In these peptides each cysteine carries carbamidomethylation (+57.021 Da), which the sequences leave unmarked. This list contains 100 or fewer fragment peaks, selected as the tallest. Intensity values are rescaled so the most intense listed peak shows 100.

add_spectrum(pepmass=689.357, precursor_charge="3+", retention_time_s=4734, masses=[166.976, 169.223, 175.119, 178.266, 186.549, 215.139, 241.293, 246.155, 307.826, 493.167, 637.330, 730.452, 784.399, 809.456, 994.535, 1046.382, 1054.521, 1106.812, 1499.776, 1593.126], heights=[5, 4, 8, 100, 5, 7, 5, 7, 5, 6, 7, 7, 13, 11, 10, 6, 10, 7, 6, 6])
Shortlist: {"EGFDPAIVKDPLFYLDAR": 0.90}
Modifications: none; Backbone bonds with an ion: 6 of 17; Protein: Arachidonate--CoA ligase (SLC27A4, A0A096P0L2); Protein positions: 604-621; Precursor neutral mass: 2065.049 Da; Stretches of unproven order: E1-D4, P5-D10, P11-L12, Y14-D16
Peaks accounted for: 175.119 = y1+, 246.155 = y2+, 637.330 = y5+, 784.399 = y6+, 994.535 = y8+, 809.456 = y14++, 1054.521 = b10-H2O+

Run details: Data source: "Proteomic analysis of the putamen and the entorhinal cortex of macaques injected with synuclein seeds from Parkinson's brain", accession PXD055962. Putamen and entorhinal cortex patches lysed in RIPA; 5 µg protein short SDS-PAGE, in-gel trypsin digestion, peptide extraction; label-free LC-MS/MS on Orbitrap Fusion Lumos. The sample: organism: Papio (baboon). Proteins were proteolysed with trypsin. The instrument was Orbitrap Fusion Lumos, and the fragmentation method was HCD.